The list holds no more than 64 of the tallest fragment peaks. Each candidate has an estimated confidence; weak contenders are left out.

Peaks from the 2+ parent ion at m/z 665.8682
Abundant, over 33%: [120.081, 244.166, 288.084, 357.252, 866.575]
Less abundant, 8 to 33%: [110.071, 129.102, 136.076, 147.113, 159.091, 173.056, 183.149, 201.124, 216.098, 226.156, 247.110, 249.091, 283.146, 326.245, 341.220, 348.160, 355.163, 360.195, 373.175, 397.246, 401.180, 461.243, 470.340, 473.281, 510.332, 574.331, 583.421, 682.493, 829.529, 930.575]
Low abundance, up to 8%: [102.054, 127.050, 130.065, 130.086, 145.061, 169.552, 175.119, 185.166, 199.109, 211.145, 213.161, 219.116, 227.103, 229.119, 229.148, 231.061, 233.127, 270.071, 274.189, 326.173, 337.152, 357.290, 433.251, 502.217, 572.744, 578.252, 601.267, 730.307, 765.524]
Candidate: GDDITM[Oxidation]VLILPK (firm, 99%)
PTMs: oxidation on M6
Precursor mass error: +0.3 ppm
Cleavages seen: 10 of 11
Observed mass: 1329.722 Da
Peak annotations:
147.113 → y1
244.166 → y2
357.252 → y3
470.340 → y4
583.421 → y5
682.493 → y6
829.529 → y7
930.575 → y8
173.056 → b2
288.084 → b3
502.217 → b5
129.102 → y1-H2O
130.086 → y1-NH3
226.156 → y2-H2O
765.524 → y7-CH4SO
866.575 → y8-CH4SO
270.071 → b3-H2O
730.307 → b7-H2O
145.061 → a2
183.149 → LP-CO internal
185.166 → VL-CO internal
201.124 → DI-CO internal
211.145 → LP internal
213.161 → VL internal
229.119 → DI internal
231.061 → DD internal
249.091 → TM[Oxidation] internal
326.245 → VLI internal
348.160 → TM[Oxidation]V internal
360.195 → M[Oxidation]VL internal
461.243 → ITM[Oxidation]V internal
473.281 → M[Oxidation]VLI internal

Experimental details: Species sampled: Homo sapiens. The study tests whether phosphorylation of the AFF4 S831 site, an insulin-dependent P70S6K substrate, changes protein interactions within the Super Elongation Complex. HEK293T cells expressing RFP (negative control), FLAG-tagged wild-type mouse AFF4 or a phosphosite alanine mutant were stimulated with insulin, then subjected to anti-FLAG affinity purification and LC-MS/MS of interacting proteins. Recorded for this sample: strain: HEK293T; material: cells; treatment: insulin; dose: 100 nM; time: 30 min; extract: anti-FLAG immunoprecipitation. Digestion: trypsin. Note that the instrument was Orbitrap Fusion Lumos. Fragment peaks have been charge-reduced to 1+ wherever their charge could be determined.